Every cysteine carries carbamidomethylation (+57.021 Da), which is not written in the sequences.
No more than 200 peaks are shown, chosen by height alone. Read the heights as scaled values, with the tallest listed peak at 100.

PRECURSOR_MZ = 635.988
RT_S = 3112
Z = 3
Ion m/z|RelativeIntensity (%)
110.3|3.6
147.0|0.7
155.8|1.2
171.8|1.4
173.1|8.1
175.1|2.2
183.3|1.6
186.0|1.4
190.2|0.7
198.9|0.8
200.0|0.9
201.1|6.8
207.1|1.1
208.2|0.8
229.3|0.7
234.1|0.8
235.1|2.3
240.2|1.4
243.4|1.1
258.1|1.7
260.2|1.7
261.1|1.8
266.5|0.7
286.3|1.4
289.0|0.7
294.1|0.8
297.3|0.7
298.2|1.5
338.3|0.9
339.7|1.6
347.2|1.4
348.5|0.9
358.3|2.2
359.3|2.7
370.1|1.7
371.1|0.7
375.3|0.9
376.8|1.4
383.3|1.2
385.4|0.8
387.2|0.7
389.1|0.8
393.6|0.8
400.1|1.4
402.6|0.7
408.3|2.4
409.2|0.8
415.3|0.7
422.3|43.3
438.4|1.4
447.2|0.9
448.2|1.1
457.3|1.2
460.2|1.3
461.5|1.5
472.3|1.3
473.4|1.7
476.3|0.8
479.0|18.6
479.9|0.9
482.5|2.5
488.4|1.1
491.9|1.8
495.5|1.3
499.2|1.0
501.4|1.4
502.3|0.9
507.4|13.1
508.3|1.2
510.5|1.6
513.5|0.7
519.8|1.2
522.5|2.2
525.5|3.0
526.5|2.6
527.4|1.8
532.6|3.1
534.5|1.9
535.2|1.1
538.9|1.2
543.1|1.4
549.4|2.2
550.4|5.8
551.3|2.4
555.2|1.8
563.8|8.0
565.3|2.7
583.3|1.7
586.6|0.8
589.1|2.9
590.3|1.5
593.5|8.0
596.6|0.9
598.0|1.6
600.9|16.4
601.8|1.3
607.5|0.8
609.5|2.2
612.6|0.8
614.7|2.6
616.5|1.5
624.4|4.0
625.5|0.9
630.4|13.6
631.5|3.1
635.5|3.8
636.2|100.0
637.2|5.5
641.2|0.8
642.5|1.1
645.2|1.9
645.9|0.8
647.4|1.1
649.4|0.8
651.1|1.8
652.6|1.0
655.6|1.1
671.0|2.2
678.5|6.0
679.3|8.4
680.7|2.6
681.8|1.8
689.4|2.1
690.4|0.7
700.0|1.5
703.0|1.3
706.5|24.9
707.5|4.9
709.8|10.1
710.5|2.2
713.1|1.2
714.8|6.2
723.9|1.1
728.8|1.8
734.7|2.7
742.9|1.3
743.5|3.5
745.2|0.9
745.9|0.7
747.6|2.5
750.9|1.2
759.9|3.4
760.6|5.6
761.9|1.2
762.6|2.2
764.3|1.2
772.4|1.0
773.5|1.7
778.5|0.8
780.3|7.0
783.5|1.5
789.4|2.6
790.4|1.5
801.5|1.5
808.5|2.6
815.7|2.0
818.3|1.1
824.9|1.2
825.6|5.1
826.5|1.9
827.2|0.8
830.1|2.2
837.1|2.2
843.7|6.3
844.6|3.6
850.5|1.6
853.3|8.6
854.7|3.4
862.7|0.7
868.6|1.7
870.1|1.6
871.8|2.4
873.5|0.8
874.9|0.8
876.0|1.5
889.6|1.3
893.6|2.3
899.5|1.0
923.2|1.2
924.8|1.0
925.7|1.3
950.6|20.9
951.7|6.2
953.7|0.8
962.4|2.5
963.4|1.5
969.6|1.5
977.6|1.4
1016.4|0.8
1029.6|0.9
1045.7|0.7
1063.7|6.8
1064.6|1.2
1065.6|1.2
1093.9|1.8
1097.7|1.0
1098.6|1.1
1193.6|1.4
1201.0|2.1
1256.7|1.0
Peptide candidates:
- RSDYAIHLGLTEAGMGSK (99%)
Modified residues: none | Molecular formula: C81H132N24O27S | Backbone bonds with an ion: 10 of 17 | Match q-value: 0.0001 | Protein: 4-hydroxy-3-methylbut-2-en-1-yl diphosphate synthase (flavodoxin) (ispG, A0A2N9AUL0) | Observed mass: 1904.942 Da | Stretches of unproven order: R1-D3, Y4-A5, T11-E12, M15-K18
Annotated peaks: 422.3 -> y4, 550.4 -> y6, 780.3 -> y8, 893.6 -> y9, 950.6 -> y10, 1063.7 -> y11, 600.9 -> y12^2, 359.3 -> b3, 593.5 -> b5, 706.5 -> b6, 843.7 -> b7, 479.0 -> b8^2, 507.4 -> b9^2, 563.8 -> b10^2, 714.8 -> b13^2, 825.6 -> b7-H2O, 678.5 -> a6, 679.3 -> y7 or b12^2, 630.4 -> precursor-H2O^3, 110.3 -> H immonium, 551.3 -> y6 isotope, 707.5 -> b6 isotope, 826.5 -> b7-H2O isotope, 844.6 -> b7 isotope, 951.7 -> y10 isotope, 1064.6 -> y11 isotope

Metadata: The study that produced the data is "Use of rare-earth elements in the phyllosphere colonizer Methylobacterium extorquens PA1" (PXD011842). Sample source (organism): Methylorubrum extorquens PA1. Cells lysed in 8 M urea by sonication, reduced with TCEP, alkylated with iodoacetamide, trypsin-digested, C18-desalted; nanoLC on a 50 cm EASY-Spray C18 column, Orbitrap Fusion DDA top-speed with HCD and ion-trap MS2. Experimental condition: strain: PA1; material: bacterial cells. Protein cleavage by trypsin. Instrument: Orbitrap Fusion (fragmentation by HCD). MS2 resolution: low (0.5 m/z tolerance).